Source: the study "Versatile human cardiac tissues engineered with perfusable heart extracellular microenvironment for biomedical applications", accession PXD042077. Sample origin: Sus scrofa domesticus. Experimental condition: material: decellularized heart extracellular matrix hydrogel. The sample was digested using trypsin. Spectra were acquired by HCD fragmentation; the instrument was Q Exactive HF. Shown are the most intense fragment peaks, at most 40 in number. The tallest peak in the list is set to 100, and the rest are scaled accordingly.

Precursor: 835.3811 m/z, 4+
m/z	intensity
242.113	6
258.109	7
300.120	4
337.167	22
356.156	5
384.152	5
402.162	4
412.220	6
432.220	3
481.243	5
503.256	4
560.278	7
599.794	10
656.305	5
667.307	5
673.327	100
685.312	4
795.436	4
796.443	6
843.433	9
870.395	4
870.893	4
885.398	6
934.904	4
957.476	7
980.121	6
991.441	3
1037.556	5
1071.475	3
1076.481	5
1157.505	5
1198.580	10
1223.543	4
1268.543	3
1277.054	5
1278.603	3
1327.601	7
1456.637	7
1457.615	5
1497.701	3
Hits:
1) GEAGSP[Oxidation]GIP[Oxidation]GP[Oxidation]KGEDGKDGSP[Oxidation]GEP[Oxidation]GANGLP[Oxidation]GAAGER | tentative
Fragment ions: y(4)+ = 432.220; y(5)+ = 503.256; y(6)+ = 560.278; y(7)+ = 673.327; y(7)++ = 337.167; y(9)+ = 843.433; y(10)+ = 957.476; y(13)+ = 1198.580; y(13)++ = 599.794; y(16)+ = 1497.701; y(28)+++ = 885.398; b(3)+ = 258.109; b(5)+ = 402.162; b(8)+ = 685.312; b(28)++ = 1277.054; y(7)-NH3+ = 656.305; b(5)-H2O+ = 384.152; b(8)-H2O+ = 667.307; b(28)-NH3++ = 1268.543; internal P[Oxidation]GA = 242.113; internal P[Oxidation]GE = 300.120; internal P[Oxidation]GAN = 356.156; internal P[Oxidation]GP[Oxidation]K = 412.220